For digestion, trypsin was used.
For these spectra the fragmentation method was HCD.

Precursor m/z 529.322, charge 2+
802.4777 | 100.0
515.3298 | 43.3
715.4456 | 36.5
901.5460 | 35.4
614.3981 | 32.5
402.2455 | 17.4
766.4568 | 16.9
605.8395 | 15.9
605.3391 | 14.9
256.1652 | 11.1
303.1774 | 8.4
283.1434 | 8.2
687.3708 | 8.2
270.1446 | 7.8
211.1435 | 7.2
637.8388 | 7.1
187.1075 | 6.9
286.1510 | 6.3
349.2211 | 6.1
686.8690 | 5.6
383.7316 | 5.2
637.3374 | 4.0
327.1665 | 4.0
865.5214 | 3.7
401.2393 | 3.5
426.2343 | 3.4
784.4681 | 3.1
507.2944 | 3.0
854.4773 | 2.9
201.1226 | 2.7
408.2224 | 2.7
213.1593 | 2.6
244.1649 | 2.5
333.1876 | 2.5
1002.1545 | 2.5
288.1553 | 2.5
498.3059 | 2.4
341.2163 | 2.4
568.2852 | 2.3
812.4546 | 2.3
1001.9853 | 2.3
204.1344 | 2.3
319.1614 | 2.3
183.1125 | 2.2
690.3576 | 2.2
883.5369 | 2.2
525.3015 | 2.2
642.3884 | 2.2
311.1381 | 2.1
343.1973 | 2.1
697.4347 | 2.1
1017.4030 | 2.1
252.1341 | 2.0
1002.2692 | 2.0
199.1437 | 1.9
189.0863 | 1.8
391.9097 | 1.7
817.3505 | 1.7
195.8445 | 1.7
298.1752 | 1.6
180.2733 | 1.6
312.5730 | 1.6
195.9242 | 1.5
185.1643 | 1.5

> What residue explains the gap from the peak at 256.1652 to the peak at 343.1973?
The distance between the peaks is 87.0321, which fits the residue mass of serine (S), 87.0320.

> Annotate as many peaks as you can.
303.1774 -> y2 +QR, 402.2455 -> y3 +V, 515.3298 -> y4 +L, 614.3981 -> y5 +V, 715.4456 -> y6 +T, 802.4777 -> y7 +S, 901.5460 -> y8 +V, 256.1652 -> b3 +GVV, 343.1973 -> b4 +S, 286.1510 -> y2-NH3, 498.3059 -> y4-NH3, 697.4347 -> y6-H2O, 349.2211 -> y6-H2O++, 784.4681 -> y7-H2O, 426.2343 -> b5-H2O, 525.3015 -> b6-H2O, 865.5214 -> b9-H2O, 183.1125 -> int(TV-H2O), 185.1643 -> int(VL-CO), 187.1075 -> int(VS), 189.0863 -> int(ST), 199.1437 -> int(VV), 201.1226 -> int(TV), 213.1593 -> int(VL), 270.1446 -> int(VST-H2O), 288.1553 -> int(VST), 341.2163 -> int(LVQ), 401.2393 -> int(STVL)

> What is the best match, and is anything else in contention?
GVVSTVLVQR
Confidence: confident, 99%

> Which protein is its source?
Translation initiation factor IF-2 (infB, Q8KFT1), residues 604 to 613.

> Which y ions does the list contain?
y2, y3, y4, y5, y6, y7 and y8.

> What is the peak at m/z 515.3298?
The peak at m/z 515.3298 belongs to y4, i.e. the last 4 residues (LVQR), charge 1+.